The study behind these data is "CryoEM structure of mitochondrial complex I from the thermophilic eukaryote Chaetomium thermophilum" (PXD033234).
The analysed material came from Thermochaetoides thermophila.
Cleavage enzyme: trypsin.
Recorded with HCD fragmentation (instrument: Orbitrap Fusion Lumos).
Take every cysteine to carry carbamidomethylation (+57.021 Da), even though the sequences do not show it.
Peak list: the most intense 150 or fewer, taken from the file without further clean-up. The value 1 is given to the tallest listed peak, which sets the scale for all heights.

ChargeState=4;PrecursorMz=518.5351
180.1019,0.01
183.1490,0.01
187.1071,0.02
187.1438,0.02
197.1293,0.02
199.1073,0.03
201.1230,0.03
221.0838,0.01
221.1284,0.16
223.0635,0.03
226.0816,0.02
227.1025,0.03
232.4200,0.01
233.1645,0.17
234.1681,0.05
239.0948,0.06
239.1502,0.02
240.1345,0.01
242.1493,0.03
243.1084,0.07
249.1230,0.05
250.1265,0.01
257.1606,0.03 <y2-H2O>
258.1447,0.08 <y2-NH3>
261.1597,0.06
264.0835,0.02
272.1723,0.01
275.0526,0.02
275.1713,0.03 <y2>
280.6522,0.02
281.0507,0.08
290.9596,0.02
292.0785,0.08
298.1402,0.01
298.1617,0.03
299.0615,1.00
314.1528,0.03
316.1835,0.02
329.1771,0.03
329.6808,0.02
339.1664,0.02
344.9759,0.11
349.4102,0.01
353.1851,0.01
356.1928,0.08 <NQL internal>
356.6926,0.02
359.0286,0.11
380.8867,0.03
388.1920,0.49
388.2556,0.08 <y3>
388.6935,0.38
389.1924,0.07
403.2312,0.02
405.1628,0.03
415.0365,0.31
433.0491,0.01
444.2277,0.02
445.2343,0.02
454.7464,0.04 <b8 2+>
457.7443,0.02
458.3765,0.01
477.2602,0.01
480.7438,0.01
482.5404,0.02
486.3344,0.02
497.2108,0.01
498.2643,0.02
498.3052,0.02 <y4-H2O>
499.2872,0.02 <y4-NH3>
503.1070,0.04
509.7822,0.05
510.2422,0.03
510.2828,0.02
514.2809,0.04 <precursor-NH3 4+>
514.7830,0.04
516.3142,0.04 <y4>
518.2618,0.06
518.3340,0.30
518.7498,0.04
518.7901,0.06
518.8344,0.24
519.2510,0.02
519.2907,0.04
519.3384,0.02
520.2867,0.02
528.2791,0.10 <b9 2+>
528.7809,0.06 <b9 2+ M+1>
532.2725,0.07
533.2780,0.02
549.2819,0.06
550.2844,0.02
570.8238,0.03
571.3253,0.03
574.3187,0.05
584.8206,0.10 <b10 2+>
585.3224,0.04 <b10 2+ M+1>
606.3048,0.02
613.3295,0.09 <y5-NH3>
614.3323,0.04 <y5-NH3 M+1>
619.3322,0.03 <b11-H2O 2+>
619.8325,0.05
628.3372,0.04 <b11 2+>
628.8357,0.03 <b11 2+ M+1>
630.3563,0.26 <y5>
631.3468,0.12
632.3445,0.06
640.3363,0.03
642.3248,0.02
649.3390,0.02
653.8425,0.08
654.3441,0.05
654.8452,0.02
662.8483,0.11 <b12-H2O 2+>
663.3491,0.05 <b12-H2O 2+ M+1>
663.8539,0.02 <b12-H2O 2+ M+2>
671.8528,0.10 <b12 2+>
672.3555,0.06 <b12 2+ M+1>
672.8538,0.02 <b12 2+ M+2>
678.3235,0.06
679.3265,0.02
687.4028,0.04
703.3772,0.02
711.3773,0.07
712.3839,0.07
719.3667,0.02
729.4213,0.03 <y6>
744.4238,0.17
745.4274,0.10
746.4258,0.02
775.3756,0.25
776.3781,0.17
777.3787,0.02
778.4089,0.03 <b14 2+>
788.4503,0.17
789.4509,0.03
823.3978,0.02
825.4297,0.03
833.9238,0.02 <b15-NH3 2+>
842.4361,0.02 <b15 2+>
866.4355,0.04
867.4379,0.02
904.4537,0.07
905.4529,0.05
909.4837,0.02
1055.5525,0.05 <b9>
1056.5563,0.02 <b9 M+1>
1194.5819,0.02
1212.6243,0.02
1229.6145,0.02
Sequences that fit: {"IGLTKHEEFLSSVNQLQK": "99%"}
Modified residues: none | Mass error: +0.2 ppm | Explained intensity: 19% | Backbone bonds with an ion: 9 of 17 | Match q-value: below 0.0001 | Organism: Chaetomium thermophilum | Order not fixed by the main ion series: I1-E8, Q17-K18
Probable co-eluting peptide: MCLVEVER, charge 2, m/z 518.25; its peaks: b2 292.0785, y3 403.2312, b3 405.1628, y4 532.2725, y6 744.4238, y7 904.4537